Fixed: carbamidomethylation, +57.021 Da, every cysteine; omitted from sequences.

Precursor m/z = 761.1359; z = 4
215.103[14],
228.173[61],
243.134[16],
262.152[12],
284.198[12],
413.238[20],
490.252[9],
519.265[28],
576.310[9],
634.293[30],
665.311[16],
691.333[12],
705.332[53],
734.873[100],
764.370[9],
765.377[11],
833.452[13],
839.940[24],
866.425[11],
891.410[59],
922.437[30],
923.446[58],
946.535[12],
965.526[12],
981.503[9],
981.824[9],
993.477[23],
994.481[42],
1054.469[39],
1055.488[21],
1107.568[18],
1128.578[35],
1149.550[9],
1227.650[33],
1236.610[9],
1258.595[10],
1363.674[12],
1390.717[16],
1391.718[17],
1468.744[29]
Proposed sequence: VDCSGLGPHIMPVPIPLDTTHLDLSSNR
ID confidence: strong
Elemental formula: C131H213N37O42S2
Source protein: Tsukushi (TSKU, A0A9L0RWP6)
Position in protein: 102-129
Organism: Equus caballus
Neutral mass: 3040.514 Da
Ion assignments:
576.310 y(5)
691.333 y(6)
1258.595 y(11)
1468.744 y(13)
734.873 y(13)++
490.252 y(13)+++
839.940 y(15)++
1128.578 y(20)++
981.503 y(27)+++
215.103 b(2)
1363.674 b(13)
Apparently also in the isolation window: GIVLHPQYGYVYWADWASR (3+, m/z 761.04): y(2) 262.152, y(4) 519.265, y(5) 634.293, y(6) 705.332, y(7) 891.410, b(9) 965.526, y(8) 1054.469, b(11) 1227.650, b(12) 1390.717

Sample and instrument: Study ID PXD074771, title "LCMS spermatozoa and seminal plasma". The sample material stems from Equus caballus. Sample details: material: seminal plasma. The protease used was trypsin. Mass spectrometer Q Exactive HF, fragmentation HCD.